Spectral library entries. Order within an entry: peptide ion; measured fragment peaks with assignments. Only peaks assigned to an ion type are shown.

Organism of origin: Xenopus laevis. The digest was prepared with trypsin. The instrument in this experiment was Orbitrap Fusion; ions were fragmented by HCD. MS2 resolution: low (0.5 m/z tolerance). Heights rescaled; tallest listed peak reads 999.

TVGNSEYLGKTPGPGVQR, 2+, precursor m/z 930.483
173.10 241 a2
175.22 246 y1
201.17 137 b2
240.14 112 b3-H2O
258.20 106 b3
303.10 81 y2
402.27 75 y3
556.37 115 y5
570.26 144 b6-H2O
710.36 999 y7
711.27 316 y7 iso1
733.35 148 b7-H2O
802.39 255 y15++
811.43 525 y8
812.47 283 y8 iso1
830.50 623 y16++
864.47 210 b8
996.51 797 y10
1049.37 110 b10
1109.62 498 y11
1110.66 235 y11 iso1
1150.53 286 b11
1151.54 136 b11 iso1
1272.82 333 y12
1273.69 139 y12 iso1
1488.71 113 y14
1659.93 86 y16
1660.83 85 y16 iso1
Posterior probability: 0.99

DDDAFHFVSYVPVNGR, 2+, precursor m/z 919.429
136.09 145 immonium Y
175.14 102 y1
346.11 345 y3
417.11 167 b4
525.19 96 y5-NH3
542.24 730 y5
543.35 99 y5 iso1
564.09 79 b5
637.82 390 y11++
641.31 147 y6
673.19 204 a6
701.22 422 b6
702.29 96 b6 iso1
804.46 270 y7 or y14++
848.22 311 b7
849.14 107 b7 iso1
891.35 663 y8
892.42 299 y8 iso1
947.24 151 b8
990.46 871 y9
991.51 310 y9 iso1
1034.33 80 b9
1137.54 999 y10
1138.54 403 y10 iso1
1179.48 128 b10-H2O
1274.65 283 y11
1275.69 192 y11 iso1
1296.48 232 b11
1297.49 122 b11 iso1
Posterior probability: 0.99